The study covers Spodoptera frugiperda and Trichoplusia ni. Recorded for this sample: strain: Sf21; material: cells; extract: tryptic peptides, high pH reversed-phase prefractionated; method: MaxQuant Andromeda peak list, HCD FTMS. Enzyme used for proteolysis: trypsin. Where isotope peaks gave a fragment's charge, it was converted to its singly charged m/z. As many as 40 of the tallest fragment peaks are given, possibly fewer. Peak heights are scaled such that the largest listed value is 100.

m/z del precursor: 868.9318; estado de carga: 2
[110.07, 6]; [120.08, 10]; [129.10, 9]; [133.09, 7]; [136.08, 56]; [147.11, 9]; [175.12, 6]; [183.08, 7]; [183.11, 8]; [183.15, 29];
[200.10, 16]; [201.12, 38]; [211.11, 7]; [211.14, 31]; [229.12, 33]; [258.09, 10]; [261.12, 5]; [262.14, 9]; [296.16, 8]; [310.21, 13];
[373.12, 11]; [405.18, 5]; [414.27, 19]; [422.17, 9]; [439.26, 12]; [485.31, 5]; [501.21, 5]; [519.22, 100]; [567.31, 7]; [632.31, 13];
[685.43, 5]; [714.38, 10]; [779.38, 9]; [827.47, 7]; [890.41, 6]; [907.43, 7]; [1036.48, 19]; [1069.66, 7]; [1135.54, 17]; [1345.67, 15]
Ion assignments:
147.11 y(1) +K
262.14 y(2) +D
422.17 y(3) +C[Carbamidomethyl]
519.22 y(4) +P
632.31 y(5) +L
779.38 y(6) +F
907.43 y(7) +Q
1036.48 y(8) +E
1135.54 y(9) +V
1345.67 y(11) +PL
229.12 b(2) +EV
129.10 y(1)-H2O
501.21 y(4)-H2O
890.41 y(7)-NH3
211.11 b(2)-H2O
201.12 a(2)
183.15 internal-PL-CO
211.14 internal-PL
258.09 internal-PC[Carbamidomethyl]
261.12 internal-YP
310.21 internal-PLV
373.12 internal-PC[Carbamidomethyl]D
405.18 internal-EQF
439.26 internal-PLVE
567.31 internal-PLVEQ
714.38 internal-PLVEQF
120.08 imm F
136.08 imm Y
Match: EVYPLVEQFLPC[Carbamidomethyl]DK, probability 99%
Elemental formula: C80H121N17O24S
Share of listed intensity explained: 83%
Precursor neutral mass: 1735.849 Da